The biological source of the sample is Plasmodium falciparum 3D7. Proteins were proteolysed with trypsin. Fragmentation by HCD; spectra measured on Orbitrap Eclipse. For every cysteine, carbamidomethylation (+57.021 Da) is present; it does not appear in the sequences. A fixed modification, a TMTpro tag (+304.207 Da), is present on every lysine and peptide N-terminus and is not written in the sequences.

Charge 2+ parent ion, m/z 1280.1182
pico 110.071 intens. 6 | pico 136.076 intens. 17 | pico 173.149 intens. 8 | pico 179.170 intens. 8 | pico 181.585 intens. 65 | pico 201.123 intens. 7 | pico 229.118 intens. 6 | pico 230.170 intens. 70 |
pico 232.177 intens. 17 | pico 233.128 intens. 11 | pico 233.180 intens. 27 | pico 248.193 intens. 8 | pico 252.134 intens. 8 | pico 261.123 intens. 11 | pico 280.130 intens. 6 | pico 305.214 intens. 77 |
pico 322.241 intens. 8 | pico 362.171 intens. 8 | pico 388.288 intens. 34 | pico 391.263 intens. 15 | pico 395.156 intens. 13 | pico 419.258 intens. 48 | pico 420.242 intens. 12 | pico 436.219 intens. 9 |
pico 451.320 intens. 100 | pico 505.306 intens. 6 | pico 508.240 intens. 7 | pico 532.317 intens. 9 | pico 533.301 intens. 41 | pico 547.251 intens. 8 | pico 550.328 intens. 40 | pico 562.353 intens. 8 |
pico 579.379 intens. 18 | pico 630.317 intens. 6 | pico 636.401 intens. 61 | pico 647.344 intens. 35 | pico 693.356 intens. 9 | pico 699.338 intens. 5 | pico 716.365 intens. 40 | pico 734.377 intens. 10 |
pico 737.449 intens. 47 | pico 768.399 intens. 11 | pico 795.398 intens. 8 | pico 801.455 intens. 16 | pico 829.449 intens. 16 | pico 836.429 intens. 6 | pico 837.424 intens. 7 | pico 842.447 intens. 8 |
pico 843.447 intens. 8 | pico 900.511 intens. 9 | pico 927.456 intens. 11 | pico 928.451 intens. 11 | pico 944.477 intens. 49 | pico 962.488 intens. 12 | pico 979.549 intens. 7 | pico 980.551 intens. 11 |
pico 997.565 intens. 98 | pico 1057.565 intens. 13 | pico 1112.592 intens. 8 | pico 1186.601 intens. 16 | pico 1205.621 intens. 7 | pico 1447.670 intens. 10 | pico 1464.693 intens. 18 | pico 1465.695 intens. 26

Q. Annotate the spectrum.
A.
451.32 y1+ +K
579.38 y2+ +Q
636.40 y3+ +G
737.45 y4+ +T
900.51 y5+ +Y
997.57 y6+ +P
1112.59 y7+ +D
419.26 b1+ +N
533.30 b2+ +N
647.34 b3+ +N
562.35 y2-NH3+
979.55 y6-H2O+
630.32 b3-NH3+
716.37 b4-H3PO4+
829.45 b5-H3PO4+
944.48 b6-H3PO4+
1057.57 b7-H3PO4+
1186.60 b8-H3PO4+
1464.69 b10-H3PO4+
391.26 a1+
505.31 a2+
201.12 int(ID-CO)
229.12 int(ID)
233.13 int(PY-CO)
261.12 int(PY)
362.17 int(PYT)
547.25 int(PYTGQ)
136.08 Y immonium
305.21 cleaved tag
1465.70 b10-H3PO4+ isotope

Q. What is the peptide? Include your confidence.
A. NNNS[Phospho]IDLEYDPYTGQK
ID confidence: 99%

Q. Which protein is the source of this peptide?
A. Uncharacterized protein (PF3D7_1036900, A0A143ZYL5), residues 517 to 532.